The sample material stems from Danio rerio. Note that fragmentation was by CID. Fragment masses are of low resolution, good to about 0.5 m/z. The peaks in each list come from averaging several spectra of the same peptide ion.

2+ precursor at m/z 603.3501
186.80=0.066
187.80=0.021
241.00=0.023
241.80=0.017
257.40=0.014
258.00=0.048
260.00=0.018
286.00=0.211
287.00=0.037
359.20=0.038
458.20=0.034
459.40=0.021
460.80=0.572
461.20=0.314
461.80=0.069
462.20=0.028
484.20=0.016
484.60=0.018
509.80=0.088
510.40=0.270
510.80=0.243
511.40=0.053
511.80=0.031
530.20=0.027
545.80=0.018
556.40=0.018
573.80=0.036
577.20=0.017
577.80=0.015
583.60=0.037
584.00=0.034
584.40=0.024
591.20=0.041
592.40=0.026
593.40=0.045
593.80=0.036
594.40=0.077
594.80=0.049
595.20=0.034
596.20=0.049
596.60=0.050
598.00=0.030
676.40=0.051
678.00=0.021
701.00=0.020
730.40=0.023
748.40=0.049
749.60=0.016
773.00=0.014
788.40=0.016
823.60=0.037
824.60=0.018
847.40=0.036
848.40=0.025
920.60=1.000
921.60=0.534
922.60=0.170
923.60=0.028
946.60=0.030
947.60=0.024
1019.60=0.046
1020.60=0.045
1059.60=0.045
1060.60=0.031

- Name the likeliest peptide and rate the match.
  * GEVPFAFVVLK (confidence 0.99)

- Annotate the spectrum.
  a3 at 258.00, b3 at 286.00, y3 at 359.20, y4 at 458.20, y8 2+ at 460.80, y9 2+ at 510.40, b5 at 530.20, y6 at 676.40, b7-H2O at 730.40, b7 at 748.40, b7 isotope at 749.60, y7 at 823.60, y7 isotope at 824.60, b8 at 847.40, b8 isotope at 848.40, y8 at 920.60, y8 isotope at 921.60, b9 at 946.60, y9 at 1019.60, b10 at 1059.60, b10 isotope at 1060.60

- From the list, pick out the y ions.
  y3, y4, y6, y7, y8 and y9.

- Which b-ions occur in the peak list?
  b3, b5, b7, b8, b9 and b10.

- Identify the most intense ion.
  For m/z 920.60, the assignment is y8: the last 8 residues (PFAFVVLK), charge 1+.

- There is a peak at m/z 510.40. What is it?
  It is y9 2+ at m/z 510.40: the last 9 residues (VPFAFVVLK), charge 2+.